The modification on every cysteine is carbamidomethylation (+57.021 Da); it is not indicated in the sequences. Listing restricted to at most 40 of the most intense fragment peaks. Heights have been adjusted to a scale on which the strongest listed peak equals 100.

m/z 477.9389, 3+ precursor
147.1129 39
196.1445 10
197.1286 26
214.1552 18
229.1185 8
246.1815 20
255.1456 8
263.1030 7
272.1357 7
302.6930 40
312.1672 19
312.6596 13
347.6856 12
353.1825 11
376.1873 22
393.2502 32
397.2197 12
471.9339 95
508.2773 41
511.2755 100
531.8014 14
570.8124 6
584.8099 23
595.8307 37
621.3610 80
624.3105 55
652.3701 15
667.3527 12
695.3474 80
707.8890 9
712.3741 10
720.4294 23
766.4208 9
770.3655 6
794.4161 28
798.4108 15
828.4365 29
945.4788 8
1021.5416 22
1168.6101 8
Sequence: QIQRDAVLDFVK (confidence 0.99)
PTMs: none
Formula: C64H106N18O19
Monoisotopic mass: 1430.7882 Da
Error: +4.7 ppm
Matched intensity: 86%
Bonds covered: 9 of 11
Measured neutral mass: 1430.795 Da
Stretches of unproven order: R4-A6
What each peak is: 147.1129 (y1) | 197.1286 (y3^2) | 214.1552 (a2) | 229.1185 (int. LD) | 246.1815 (y2) | 255.1456 (b4-NH3^2) | 263.1030 (int. DF) | 272.1357 (int. RD) | 312.1672 (b5-H2O^2) | 312.6596 (b5-NH3^2) | 347.6856 (b6-H2O^2) | 353.1825 (b3-NH3) | 376.1873 (int. LDF) | 393.2502 (y3) | 397.2197 (b7-H2O^2) | 471.9339 (prec-H2O^3) | 508.2773 (y4) | 511.2755 (b9-H2O^2) | 531.8014 (y9^2) | 584.8099 (b10-H2O^2) | 595.8307 (y10^2) | 621.3610 (y5) | 624.3105 (b5-NH3) | 652.3701 (y11^2) | 695.3474 (b6-NH3) | 712.3741 (b6) | 720.4294 (y6) | 794.4161 (b7-NH3) | 1021.5416 (b9-H2O) | 1168.6101 (b10-H2O)

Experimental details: The study's record names Homo sapiens and Mus musculus. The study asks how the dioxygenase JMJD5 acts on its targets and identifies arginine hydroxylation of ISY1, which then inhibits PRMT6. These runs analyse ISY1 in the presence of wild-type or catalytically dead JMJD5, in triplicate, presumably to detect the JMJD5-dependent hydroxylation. Sample conditions: genotype: JMJD5 wild type. Protein cleavage by trypsin. The fragmentation method was HCD, and the measurements were made on Orbitrap Fusion Lumos.